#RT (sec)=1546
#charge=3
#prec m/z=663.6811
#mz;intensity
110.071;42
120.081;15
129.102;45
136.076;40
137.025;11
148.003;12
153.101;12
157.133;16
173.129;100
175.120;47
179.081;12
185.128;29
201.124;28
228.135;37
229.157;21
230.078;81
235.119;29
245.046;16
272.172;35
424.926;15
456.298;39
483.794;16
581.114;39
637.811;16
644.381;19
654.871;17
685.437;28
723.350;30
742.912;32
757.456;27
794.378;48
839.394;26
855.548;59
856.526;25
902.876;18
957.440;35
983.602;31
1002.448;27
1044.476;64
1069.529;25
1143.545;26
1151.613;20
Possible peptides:
1. KFNDPHVQHELTSIPAR - fairly high
Mods: none
Elemental formula: C88H137N27O26
Theoretical neutral mass: 1988.0228 Da
Precursor error: -0.7 ppm
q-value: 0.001
Protein match: Hsc70Cb, isoform G (Hsp110, M9MSL3)
Residues: 74-90
Protein's organism: Drosophila melanogaster
Neutral mass: 1988.021 Da
Order not fixed by the main ion series: K1-D4, P5-V7, Q8-E10, I14-A16
Fragment ions:
  110.071 Imm-H
  120.081 Imm-F
  175.120 y(1)
  272.172 y(5) 2+
  456.298 y(4)
  644.381 y(6)
  742.912 y(13) 2+
  757.456 y(7)
  1151.613 y(10)

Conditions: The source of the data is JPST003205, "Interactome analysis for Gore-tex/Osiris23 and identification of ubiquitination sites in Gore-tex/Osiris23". Sample organism: Drosophila melanogaster. Conditions of this sample: strain: Schneider 2 (S2) cells; material: cultured cells; medium: Sf-900II serum-free medium. Proteolytic enzyme: trypsin.